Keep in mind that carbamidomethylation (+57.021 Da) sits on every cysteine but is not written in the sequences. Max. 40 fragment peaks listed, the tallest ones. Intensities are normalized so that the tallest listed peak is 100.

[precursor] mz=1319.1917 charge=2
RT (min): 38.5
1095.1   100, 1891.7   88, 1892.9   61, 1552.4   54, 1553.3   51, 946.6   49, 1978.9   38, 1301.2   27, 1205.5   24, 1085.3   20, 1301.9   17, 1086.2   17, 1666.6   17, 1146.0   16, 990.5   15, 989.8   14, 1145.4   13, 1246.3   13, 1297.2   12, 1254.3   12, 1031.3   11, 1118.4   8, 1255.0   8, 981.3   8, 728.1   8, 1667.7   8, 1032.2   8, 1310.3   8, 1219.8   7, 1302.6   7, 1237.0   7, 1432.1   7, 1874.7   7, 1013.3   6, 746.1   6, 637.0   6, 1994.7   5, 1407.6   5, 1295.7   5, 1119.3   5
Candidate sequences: {"EAFTPLSPGANPSYSSPYKGALAALK": "99%"}
Calculated monoisotopic mass: 2636.3486 Da
Share of listed intensity explained: 80%
Backbone bonds with an ion: 10 of 25
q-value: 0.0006
Source protein: Formate acetyltransferase (C8U37_10680, A0A2T5IM95)
Position in protein: 625-650
Order not fixed by the main ion series: A2-T4, P5-L6, P8-A10, P12-Y14, P17-K19, G20-K26
Peak labels: 1095.1: y22 2+; 1891.7: y19; 1892.9: y19 iso1; 1552.4: y15; 1553.3: y15 iso1; 946.6: y19 2+; 1978.9: y20; 1205.5: y12; 1085.3: b11; 1086.2: b11 iso1; 1666.6: y16; 990.5: y20 2+; 1246.3: b25 2+ or y25-NH3 2+; 1254.3: y25 2+; 1031.3: y10; 1118.4: y11; 728.1: b7-H2O or y14 2+; 1667.7: y16 iso1; 1032.2: y10 iso1; 1237.0: b25-H2O 2+; 1874.7: y19-NH3; 1013.3: y10-H2O; 746.1: b7; 1994.7: b19; 1119.3: y11 iso1

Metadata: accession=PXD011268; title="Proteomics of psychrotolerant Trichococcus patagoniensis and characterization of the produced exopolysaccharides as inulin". The sample under study is from Trichococcus patagoniensis. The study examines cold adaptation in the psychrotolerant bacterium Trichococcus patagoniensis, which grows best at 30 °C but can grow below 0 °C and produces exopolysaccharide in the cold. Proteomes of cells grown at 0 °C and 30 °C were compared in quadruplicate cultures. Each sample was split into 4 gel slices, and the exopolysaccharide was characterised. The sample: strain: DSM 18806T; material: cells; treatment: growth at 30 °C; extract: French press lysate, in-gel tryptic digest; fraction: gel slice a. Proteolytic enzyme: trypsin. Tandem mass spectra were obtained on LTQ Orbitrap by means of CID fragmentation. MS2 resolution: low (0.5 m/z tolerance).